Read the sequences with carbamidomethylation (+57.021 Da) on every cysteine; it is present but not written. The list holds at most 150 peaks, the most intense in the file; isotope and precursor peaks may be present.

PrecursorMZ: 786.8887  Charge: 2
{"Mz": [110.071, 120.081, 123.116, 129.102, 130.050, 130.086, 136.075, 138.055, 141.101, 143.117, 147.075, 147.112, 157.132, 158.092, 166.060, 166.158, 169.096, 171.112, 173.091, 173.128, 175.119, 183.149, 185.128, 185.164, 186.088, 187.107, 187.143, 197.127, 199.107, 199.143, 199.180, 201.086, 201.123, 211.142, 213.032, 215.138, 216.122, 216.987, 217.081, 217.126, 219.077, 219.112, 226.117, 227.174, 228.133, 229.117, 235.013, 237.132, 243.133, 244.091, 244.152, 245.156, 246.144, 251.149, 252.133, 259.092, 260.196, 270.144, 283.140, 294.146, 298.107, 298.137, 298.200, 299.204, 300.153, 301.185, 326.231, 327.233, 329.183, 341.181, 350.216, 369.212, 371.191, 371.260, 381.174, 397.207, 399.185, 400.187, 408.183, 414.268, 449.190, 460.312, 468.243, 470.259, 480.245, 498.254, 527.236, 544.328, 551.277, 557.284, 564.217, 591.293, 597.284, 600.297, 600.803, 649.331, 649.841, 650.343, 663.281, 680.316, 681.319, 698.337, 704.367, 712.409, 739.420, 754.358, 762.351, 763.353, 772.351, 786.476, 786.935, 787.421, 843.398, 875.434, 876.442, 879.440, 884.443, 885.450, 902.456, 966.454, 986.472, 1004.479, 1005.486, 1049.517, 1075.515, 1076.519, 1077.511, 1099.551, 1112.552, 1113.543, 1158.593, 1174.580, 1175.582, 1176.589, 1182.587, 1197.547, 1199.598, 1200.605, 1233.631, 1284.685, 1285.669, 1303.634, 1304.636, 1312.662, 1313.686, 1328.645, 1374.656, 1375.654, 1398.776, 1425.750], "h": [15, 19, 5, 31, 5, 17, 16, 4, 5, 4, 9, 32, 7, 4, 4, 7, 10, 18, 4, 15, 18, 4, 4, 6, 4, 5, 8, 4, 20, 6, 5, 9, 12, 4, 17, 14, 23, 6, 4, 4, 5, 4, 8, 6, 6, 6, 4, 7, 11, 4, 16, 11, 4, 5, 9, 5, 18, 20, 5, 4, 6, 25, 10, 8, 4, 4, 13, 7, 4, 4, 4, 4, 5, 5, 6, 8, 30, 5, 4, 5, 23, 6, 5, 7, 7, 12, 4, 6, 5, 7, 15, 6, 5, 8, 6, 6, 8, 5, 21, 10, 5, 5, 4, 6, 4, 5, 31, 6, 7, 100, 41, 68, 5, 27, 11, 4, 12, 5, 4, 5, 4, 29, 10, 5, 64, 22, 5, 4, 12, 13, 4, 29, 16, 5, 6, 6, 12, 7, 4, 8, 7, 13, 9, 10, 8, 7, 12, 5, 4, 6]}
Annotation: 158.092: y1-NH3; 171.112: a2; 175.119: y1; 199.107: b2; 252.133: b3-H2O; 270.144: b3; 298.137: PAE internal; 300.153: AEV internal; 371.191: a4; 381.174: b4-H2O; 397.207: PAEV internal; 399.185: b4; 400.187: b4 isotope; 449.190: y3; 468.243: PAEVA internal; 470.259: a5; 480.245: b5-H2O; 498.254: b5; 551.277: b6-H2O; 564.217: y4; 597.284: PAEVAE internal; 663.281: y5; 680.316: b7-H2O; 681.319: b7-H2O isotope; 698.337: b7; 762.351: y6; 763.353: y6 isotope; 875.434: y7; 876.442: y7 isotope; 986.472: y8-H2O; 1004.479: y8; 1005.486: y8 isotope; 1075.515: y9; 1076.519: y9 isotope; 1174.580: y10; 1175.582: y10 isotope; 1176.589: y10 2nd isotope; 1303.634: y11; 1304.636: y11 isotope; 1374.656: y12; 1375.654: y12 isotope
Best hit: TPAEVAELVVDNCR (confident, 99%)
Modified residues: only the fixed ones
Elemental formula: C65H109N19O24S
Theoretical neutral mass: 1571.7614 Da
Backbone bonds with an ion: 11 of 13
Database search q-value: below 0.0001
Neutral mass: 1571.763 Da

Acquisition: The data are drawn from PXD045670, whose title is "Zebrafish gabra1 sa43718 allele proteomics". The material is from Danio rerio. Conditions of this sample: material: whole brain homogenate. Protease: trypsin. The experiment used Q Exactive as its mass spectrometer.